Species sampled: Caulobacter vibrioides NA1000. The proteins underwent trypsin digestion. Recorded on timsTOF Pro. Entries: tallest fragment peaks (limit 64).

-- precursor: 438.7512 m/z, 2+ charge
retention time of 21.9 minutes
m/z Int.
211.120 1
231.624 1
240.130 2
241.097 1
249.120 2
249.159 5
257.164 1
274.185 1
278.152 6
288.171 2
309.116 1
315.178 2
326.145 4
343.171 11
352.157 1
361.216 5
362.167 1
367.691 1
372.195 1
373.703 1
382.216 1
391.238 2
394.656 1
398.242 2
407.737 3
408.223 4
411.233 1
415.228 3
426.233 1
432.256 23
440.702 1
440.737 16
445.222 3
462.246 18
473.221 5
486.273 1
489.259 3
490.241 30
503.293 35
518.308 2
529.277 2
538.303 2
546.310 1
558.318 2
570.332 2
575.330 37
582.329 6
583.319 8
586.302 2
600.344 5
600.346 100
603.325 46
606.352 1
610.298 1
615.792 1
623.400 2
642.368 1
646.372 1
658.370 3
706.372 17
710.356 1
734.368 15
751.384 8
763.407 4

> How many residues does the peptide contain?
The peptide has 8 residues.

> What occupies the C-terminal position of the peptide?
Arginine, R.

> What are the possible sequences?
1. IYPAASVR	high

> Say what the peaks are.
{"y6": 600.346, "b6": 603.325, "y5": 503.293, "y4": 432.256, "y6-NH3": 583.319, "y6-H2O": 582.329, "a2": 249.159, "y3": 361.216, "y7": 763.407, "y4-NH3": 415.228, "y7²⁺": 382.216, "y5-NH3": 486.273, "y2": 274.185, "PAASV internal": 426.233, "y2-NH3": 257.164}